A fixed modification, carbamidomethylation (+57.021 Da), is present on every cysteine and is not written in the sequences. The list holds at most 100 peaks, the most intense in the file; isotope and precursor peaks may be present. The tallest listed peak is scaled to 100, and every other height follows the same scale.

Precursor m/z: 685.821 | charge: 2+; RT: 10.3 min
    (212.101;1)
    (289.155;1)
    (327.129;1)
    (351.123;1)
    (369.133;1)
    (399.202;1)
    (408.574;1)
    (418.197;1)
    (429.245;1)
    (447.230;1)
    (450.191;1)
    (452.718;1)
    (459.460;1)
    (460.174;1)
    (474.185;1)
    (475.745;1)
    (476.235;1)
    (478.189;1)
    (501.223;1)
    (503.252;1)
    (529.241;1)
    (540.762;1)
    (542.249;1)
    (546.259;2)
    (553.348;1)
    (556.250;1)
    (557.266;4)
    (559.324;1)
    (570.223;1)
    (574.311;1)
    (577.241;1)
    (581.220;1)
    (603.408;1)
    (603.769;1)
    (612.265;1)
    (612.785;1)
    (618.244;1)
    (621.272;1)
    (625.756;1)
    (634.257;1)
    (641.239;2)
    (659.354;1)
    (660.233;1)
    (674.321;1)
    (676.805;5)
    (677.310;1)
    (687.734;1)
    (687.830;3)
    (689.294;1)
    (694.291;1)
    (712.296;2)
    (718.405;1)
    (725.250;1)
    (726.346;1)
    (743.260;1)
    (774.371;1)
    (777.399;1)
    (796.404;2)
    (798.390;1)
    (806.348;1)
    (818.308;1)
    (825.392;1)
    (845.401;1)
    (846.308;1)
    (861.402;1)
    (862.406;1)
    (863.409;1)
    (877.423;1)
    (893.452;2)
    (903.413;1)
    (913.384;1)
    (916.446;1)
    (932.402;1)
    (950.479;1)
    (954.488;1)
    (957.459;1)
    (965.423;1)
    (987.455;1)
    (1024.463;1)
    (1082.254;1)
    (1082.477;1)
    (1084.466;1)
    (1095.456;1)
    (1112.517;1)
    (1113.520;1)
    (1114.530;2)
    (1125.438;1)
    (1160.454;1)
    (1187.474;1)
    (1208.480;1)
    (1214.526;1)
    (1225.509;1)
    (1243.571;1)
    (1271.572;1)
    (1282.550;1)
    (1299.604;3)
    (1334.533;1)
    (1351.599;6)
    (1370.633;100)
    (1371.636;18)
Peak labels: 289.155 y2+, 418.197 y3+, 447.230 y7++, 460.174 b5-H2O+, 475.745 y8++, 478.189 b5+, 529.241 y4-NH3+, 546.259 y4+, 557.266 y9++, 612.785 y10-H2O++, 659.354 y5+, 676.805 p-H2O++, 677.310 p-H2O++ iso1, 694.291 b7-H2O+, 712.296 b7+, 796.404 y6+, 825.392 b8+, 893.452 y7+, 950.479 y8+, 1082.477 b10+, 1282.550 y11-NH3+, 1299.604 y11+, 1370.633 p+, 1371.636 p+ iso1
Match: AGEYGPHIQENR 0.90
Formula: C58H87N19O20
Protein: Altered inheritance of mitochondria protein 21 (PDIGIT_LOCUS13739, A0A9W4USB4)
Location: 284-295
Protein's organism: Periconia digitata
Stretches of unproven order: G2-E3, N11-R12

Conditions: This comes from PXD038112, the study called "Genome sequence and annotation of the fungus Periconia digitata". Organism(s): Periconia digitata. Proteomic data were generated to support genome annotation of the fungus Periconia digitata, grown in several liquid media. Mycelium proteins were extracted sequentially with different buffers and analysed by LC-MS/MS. Experimental condition: strain: Y3 (CNCM I-4278); material: mycelium. Protein digestion was performed with trypsin. The spectra were recorded on timsTOF Pro.